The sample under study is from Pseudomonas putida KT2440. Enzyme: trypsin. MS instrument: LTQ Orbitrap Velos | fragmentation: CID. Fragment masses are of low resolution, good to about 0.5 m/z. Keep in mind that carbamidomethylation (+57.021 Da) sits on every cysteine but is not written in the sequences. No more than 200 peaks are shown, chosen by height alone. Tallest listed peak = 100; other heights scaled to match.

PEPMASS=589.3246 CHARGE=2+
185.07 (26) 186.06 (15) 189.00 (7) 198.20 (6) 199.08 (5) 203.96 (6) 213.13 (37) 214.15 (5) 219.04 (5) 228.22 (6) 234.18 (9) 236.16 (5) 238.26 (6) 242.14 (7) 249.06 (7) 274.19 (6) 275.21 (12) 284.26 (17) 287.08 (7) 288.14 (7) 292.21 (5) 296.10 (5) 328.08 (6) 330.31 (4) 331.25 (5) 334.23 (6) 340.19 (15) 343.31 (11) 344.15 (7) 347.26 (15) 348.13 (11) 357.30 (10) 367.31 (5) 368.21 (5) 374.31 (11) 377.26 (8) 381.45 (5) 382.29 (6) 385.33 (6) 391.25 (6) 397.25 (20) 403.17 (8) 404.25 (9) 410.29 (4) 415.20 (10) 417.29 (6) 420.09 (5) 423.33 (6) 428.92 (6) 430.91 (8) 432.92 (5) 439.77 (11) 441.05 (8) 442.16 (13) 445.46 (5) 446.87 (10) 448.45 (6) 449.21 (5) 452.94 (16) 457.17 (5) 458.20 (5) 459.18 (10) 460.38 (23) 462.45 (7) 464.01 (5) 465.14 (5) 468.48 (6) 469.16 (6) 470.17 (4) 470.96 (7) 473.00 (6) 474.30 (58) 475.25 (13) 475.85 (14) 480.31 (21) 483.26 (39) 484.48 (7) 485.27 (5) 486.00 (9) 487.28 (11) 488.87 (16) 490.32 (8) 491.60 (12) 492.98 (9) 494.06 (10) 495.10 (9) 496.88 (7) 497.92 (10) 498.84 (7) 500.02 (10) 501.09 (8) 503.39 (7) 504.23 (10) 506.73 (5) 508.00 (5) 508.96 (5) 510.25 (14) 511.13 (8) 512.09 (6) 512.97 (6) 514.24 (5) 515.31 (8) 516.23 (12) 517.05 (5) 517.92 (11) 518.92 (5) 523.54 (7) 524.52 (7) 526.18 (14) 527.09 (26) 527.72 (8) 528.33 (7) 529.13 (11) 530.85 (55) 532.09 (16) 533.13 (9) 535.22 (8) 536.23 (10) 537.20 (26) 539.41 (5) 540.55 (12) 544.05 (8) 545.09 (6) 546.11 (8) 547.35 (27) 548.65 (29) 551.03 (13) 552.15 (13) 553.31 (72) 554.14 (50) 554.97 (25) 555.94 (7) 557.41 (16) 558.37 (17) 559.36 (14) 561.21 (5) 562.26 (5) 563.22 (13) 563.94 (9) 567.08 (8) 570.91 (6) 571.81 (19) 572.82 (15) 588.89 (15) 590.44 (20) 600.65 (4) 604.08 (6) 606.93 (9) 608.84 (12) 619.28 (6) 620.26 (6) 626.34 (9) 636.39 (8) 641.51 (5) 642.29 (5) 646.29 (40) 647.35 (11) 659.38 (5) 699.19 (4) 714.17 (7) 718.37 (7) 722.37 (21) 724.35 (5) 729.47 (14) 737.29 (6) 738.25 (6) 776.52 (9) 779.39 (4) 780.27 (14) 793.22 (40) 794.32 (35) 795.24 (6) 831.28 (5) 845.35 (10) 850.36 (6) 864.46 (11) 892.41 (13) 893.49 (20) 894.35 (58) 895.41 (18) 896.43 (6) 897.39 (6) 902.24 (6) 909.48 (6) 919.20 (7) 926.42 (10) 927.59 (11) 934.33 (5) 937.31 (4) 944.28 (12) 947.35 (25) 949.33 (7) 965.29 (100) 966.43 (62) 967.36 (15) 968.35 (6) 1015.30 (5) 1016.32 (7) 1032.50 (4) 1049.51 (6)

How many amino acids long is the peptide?
Length: 11 residues.

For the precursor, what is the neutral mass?
First m/z − 1.00728, then × 2: 1176.635 Da.

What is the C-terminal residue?
That is lysine (K).

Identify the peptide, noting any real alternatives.
VLATM[Oxidation]GELLSK (99%)

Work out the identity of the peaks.
234.18 is y2 +SK | 347.26 is y3 +L | 460.38 is y4 +L | 646.29 is y6 +GE | 793.22 is y7 +M[Oxidation] | 894.35 is y8 +T | 965.29 is y9 +A | 483.26 is y9(2+) | 213.13 is b2 +VL | 284.26 is b3 +A | 718.37 is b7 | 831.28 is b8 +L | 944.28 is b9 +L | 926.42 is b9-H2O | 185.07 is a2 | 647.35 is y6+i | 895.41 is y8+i | 966.43 is y9+i

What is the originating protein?
Agglutination protein (tolC, Q88EE6), residues 417 to 427.